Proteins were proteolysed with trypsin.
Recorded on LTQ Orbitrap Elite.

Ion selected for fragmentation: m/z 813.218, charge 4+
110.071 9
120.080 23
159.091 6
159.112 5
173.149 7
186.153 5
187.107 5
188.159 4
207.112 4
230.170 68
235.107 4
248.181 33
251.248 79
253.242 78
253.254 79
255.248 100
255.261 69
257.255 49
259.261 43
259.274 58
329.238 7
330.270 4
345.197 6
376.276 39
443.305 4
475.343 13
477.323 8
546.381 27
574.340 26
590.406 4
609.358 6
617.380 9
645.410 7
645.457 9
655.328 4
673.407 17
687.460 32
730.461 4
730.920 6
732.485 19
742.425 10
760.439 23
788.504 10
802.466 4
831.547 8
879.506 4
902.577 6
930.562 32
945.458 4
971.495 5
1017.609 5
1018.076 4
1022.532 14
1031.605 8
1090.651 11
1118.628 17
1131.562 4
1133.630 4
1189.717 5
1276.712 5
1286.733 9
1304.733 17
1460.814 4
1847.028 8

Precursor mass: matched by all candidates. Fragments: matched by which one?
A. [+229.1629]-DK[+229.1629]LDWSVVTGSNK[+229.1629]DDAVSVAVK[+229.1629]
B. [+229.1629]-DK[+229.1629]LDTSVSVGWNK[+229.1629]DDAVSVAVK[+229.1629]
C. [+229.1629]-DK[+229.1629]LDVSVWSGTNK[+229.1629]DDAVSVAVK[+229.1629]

Choose B, [+229.1629]-DK[+229.1629]LDTSVSVGWNK[+229.1629]DDAVSVAVK[+229.1629]. The matched b and y ions number 11 for A, 18 for B and 12 for C.

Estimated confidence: 99%
Explained peaks:
159.091: Imm-W
230.170: cleaved tag
345.197: b1
376.276: y1
475.343: y2
546.381: y3
609.358: b7^2
645.457: y4
730.920: b10^2
732.485: y5
802.466: y11^2
831.547: y6
902.577: y7
930.562: b4
1017.609: y8
1031.605: b5
1090.651: a6
1118.628: b6
1286.733: b8-18
1304.733: b8
1460.814: b10
1847.028: y13